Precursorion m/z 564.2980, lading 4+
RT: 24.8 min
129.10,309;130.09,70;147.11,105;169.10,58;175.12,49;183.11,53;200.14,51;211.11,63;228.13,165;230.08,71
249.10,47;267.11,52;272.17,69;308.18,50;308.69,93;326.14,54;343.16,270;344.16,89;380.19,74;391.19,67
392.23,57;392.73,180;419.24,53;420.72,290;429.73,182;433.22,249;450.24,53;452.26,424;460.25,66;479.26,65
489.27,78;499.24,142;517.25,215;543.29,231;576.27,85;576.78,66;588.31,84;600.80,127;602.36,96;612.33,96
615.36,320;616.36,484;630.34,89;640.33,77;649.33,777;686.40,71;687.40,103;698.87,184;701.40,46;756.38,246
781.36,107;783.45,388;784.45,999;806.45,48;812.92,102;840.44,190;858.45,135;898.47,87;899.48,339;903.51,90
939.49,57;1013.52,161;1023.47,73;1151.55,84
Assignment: EHIHILDVPDGERAFYSKK
ID confidence: toss-up, 50%
Close rivals: EHIHLLDVPDGERAFYSKK [toss-up, 50%]
Peak identities, assuming the first: y1-H2O (129.10) | y1-NH3 (130.09) | y1 (147.11) | b2-H2O (249.10) | b2 (267.11) | b3 (380.19) | b7-H2O++ (420.72) | b7++ (429.73) | y11+++ (433.22) | b8++ (479.26) | b4-H2O (499.24) | b4 (517.25) | y9++ (543.29) | y10++ (600.80) | b5-H2O (612.33) | b5 (630.34) | y11-H2O++ (640.33) | y11++ (649.33) | y12++ (698.87) | b13++ (756.38) | y14++ (812.92) | b7-H2O (840.44) | b7 (858.45)
Likely interfering peptide: INDPAPVFPR [z=2] - y1 (175.12) | b2 (228.13) | y2 (272.17) | b3 (343.16) | y3 (419.24) | y5 (615.36) | y6 (686.40) | y7 (783.45) | y8 (898.47)

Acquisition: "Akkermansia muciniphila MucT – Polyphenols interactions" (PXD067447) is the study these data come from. Organism(s): Akkermansia muciniphila ATCC BAA-835. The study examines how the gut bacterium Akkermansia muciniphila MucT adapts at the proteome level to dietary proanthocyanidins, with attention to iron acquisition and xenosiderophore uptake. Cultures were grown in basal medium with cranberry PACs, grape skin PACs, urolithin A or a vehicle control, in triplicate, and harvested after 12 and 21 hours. Recorded for this sample: strain: MucT (ATCC BAA-835); material: cells; medium: basal medium; treatment: vehicle control; time: 12 h. The digestion used trypsin. Peptides were fragmented with HCD and the spectra were recorded on Orbitrap Exploris 480.